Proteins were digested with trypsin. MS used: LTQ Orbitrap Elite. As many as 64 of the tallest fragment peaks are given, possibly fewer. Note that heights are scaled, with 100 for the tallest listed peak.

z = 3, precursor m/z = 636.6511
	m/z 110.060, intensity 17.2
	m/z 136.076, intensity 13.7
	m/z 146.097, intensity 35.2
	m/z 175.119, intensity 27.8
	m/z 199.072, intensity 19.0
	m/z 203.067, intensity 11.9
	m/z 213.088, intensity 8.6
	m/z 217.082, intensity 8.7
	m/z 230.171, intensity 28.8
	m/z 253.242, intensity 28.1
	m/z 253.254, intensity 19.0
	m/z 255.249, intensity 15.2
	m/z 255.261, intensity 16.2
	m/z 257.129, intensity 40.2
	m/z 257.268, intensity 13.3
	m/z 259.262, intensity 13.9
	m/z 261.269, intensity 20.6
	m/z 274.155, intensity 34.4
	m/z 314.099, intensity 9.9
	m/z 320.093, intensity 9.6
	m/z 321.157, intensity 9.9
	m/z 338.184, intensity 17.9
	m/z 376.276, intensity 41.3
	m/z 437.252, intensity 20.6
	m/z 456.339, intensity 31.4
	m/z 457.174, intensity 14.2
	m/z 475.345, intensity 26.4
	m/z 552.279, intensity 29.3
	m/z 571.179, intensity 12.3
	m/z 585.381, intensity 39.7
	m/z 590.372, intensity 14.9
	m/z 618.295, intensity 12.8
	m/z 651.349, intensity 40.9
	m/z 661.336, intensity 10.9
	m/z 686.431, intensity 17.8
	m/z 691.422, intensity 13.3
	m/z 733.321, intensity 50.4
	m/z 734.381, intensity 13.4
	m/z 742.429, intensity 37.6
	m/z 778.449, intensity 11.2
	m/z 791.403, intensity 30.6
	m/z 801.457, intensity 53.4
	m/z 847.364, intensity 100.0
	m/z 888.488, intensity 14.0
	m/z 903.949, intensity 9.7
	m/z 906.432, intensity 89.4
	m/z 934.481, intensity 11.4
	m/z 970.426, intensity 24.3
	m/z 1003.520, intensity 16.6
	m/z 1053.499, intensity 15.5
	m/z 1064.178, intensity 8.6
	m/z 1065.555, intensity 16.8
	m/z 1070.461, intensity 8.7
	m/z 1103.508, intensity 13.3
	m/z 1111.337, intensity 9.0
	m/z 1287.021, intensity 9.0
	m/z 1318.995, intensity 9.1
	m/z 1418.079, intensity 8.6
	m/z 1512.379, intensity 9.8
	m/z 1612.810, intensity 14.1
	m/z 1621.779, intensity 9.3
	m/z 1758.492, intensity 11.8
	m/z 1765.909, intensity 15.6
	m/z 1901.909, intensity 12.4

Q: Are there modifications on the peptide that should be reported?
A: Yes, this peptide carries a TMT 6/10/11-plex tag on the N-terminus, deamidation on N11 and a TMT 6/10/11-plex tag on K13.

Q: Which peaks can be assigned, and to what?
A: tag ion 230.171, y1 376.276, y2 475.345, y3 590.372, b4 618.295, y4 691.422, b5 733.321, y5 778.449, b6 847.364

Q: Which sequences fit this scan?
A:
1) (tmt)-GESDDNPWSTN(deam)VK(tmt): 99%

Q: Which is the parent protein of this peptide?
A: Vitellogenin (MGAL_10B083961, A0A8B6F3S5), residues 130 to 142.